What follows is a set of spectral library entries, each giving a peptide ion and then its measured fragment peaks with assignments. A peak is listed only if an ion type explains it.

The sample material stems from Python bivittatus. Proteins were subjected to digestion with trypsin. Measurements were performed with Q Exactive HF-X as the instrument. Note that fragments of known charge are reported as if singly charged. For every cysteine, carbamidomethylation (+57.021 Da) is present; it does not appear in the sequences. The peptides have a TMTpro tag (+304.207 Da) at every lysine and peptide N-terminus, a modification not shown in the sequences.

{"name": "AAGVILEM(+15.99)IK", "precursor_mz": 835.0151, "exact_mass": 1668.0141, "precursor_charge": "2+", "peaks": {"305.214": [4, "whole tag"],"376.251": [5, "b1+"],"447.289": [2, "b2+"],"451.320": [18, "y1+"],"504.309": [2, "b3+"],"564.403": [5, "y2+"],"603.379": [6, "b4+"],"647.443": [2, "y3-CH4SO+"],"711.439": [2, "y3+"],"716.464": [5, "b5+"],"776.486": [2, "y4-CH4SO+"],"829.546": [4, "b6+"],"840.482": [2, "y4+"],"889.567": [2, "y5-CH4SO+"],"953.567": [4, "y5+"],"958.588": [3, "b7+"],"1066.648": [2, "y6+"],"1105.627": [2, "b8+"],"1158.740": [1, "y8-CH4SO+"],"1218.712": [2, "b9+"],"1229.780": [1, "y9-CH4SO+"],"1293.775": [2, "y9+"],"1669.022": [100, "parent+"]}}
P(correct): 99%